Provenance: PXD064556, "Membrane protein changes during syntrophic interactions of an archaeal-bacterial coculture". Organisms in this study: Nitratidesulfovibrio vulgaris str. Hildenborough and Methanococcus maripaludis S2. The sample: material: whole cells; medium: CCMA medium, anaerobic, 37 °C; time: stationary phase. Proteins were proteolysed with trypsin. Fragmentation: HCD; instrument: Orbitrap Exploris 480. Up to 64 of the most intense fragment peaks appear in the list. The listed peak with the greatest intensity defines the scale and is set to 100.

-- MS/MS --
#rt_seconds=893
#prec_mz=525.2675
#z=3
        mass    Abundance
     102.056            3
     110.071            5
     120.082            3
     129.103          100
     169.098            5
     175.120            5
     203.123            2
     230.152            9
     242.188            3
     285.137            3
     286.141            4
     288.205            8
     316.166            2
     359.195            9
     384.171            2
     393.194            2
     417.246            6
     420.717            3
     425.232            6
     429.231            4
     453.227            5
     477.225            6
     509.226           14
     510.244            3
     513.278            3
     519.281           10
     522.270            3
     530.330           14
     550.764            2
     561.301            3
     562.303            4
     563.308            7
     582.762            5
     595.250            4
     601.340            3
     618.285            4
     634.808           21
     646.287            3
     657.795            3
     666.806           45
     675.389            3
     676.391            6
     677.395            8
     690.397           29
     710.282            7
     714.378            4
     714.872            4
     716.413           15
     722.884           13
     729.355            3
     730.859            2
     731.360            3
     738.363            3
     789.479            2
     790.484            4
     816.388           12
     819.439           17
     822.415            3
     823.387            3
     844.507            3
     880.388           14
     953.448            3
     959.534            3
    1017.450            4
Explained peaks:
mz,ion
175.12,y1 +R
393.19,y3 +M[Oxidation]A
595.25,y5 +SD
710.28,y6 +D
880.39,y8 +GL
1017.45,y9 +H
509.23,y9++
582.76,y10++ +F
618.29,y11++ +A
666.81,y12++ +P
730.86,y13++ +K
242.19,b2 +IK
646.29,y6-CH4SO
816.39,y8-CH4SO
953.45,y9-CH4SO
477.23,y9-CH4SO++
550.76,y10-CH4SO++
634.81,y12-CH4SO++
676.39,b6-H2O
286.14,internal-GLD
316.17,internal-PAF
453.23,internal-PAFH
110.07,imm H
120.08,imm F
731.36,y13++ 13C
Proposed peptides:
- IKPAFHGLDSDM[Oxidation]AR, 99%
Formula: C68H108N20O21S; Monoisotopic mass: 1572.7719 Da; Precursor error: +5.6 ppm; Bonds covered: 10 of 13; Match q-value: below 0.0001; Protein: AhpF family protein/thioredoxin reductase (DVU_0283, Q72FD1); Species: Nitratidesulfovibrio vulgaris; Measured neutral mass: 1572.781 Da
Probably mixed in: KNENKDKWIELR [z=3] - y2 288.21, y3 417.25, y4 530.33, y5 716.41, b6 729.36, y6 844.51, y7 959.53